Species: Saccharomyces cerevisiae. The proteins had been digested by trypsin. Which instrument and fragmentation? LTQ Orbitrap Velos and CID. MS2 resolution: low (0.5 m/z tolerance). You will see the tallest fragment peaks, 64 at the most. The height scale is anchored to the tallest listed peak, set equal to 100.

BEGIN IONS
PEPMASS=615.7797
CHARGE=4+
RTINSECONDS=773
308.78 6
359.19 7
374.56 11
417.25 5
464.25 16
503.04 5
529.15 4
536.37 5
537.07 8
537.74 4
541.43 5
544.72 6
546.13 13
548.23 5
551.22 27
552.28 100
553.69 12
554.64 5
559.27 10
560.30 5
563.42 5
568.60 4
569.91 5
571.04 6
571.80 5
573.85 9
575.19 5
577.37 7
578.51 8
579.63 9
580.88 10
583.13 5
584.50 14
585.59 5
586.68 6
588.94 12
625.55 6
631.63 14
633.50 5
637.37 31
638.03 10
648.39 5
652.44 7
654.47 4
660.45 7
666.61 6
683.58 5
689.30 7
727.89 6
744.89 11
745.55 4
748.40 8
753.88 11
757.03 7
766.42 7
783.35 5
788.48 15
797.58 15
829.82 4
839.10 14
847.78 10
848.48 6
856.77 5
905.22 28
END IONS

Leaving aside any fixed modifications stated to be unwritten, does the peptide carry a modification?
No modifications to list.

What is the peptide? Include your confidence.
{"SSSPHSQAPSGHTASSSTNTSSTTR": "99%"}

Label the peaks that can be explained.
y4 = 464.25, y5 = 551.22, b12(2+) = 580.88, b6 = 583.13, b20(3+) = 637.37, y6 = 652.44, b16-H2O(2+) = 744.89, b16(2+) = 753.88, y7 = 766.42, b17-H2O(2+) = 788.48, b17(2+) = 797.58, b18-H2O(2+) = 839.10, b18(2+) = 847.78, b19(2+) = 905.22

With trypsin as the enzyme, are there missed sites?
Zero.

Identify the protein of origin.
E3 ubiquitin-protein ligase RSP5 (RSP5, P39940), residues 140 to 164.